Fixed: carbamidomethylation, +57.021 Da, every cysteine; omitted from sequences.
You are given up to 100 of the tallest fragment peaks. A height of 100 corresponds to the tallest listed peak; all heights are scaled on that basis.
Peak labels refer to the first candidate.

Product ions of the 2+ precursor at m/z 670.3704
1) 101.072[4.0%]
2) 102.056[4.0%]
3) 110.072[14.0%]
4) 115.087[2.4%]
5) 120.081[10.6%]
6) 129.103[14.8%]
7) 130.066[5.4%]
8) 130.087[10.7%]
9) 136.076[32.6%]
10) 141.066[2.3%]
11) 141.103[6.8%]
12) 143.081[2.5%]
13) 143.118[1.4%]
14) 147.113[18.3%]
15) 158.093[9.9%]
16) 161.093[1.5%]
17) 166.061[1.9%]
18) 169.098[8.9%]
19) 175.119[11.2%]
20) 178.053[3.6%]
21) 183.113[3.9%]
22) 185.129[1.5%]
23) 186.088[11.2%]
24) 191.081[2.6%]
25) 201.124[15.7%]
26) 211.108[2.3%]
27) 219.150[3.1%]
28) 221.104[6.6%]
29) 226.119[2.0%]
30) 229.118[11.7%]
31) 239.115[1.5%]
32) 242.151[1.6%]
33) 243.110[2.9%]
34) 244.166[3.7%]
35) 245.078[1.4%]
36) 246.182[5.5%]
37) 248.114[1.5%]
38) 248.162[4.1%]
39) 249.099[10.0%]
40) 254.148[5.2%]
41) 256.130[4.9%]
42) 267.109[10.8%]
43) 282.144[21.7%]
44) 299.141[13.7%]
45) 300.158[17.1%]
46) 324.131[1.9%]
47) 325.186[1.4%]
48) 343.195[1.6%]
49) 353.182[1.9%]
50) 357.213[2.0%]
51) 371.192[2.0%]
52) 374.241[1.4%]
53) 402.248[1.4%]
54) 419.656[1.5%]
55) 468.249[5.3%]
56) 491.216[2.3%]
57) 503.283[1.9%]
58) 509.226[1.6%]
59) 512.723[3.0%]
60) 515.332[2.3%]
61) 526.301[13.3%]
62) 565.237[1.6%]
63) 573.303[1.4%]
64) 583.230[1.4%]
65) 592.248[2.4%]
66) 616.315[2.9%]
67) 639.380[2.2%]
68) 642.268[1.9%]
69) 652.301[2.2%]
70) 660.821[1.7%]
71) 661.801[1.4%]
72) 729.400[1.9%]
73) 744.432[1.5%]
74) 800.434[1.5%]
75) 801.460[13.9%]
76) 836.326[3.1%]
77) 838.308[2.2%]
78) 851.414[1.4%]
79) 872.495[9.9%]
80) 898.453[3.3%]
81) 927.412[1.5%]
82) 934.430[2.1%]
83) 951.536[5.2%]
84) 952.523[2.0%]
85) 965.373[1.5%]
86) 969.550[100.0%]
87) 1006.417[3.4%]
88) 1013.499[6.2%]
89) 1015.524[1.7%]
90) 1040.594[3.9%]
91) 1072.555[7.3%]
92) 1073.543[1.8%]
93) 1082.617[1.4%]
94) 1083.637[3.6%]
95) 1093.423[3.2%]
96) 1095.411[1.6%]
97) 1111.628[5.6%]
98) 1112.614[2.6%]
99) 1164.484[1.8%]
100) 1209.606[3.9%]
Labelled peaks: 175.12 = y1, 402.25 = y3, 515.33 = y4, 744.43 = y6, 801.46 = y7, 872.50 = y8, 969.55 = y9, 1040.59 = y10, 1111.63 = y11, 229.12 = b2, 300.16 = b3, 371.19 = b4, 468.25 = b5, 158.09 = y1-NH3, 951.54 = y9-H2O, 952.52 = y9-NH3, 211.11 = b2-H2O, 282.14 = b3-H2O, 353.18 = b4-H2O, 102.06 = a1, 201.12 = a2, 115.09 = internal AA-CO, 141.10 = internal AP-CO, 143.08 = internal AA, 169.10 = internal AP, 226.12 = internal PAG, 242.15 = internal QI, 101.07 = imm. Q
Sequence: EVAAPAGTQIQVR
Match probability: 0.99
Modified residues: none
Chemical formula: C57H98N18O19
Calculated monoisotopic mass: 1338.7256 Da
Error: +0.5 ppm
Intensity explained: 46%
Backbone bonds with an ion: 9 of 12
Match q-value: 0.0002
Protein's organism: Streptomyces rimosus
Order taken from the database: E1-V2, T8-Q9, Q11-V12

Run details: Species: Streptomyces rimosus subsp. rimosus. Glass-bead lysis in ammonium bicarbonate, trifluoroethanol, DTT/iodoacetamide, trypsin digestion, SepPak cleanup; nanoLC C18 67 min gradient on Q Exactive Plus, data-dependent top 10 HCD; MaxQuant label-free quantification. Recorded for this sample: material: cells. The peptides result from digestion with trypsin. These are deconvoluted peaks, so an ion of higher charge, the precursor included, can appear at its 1+ m/z.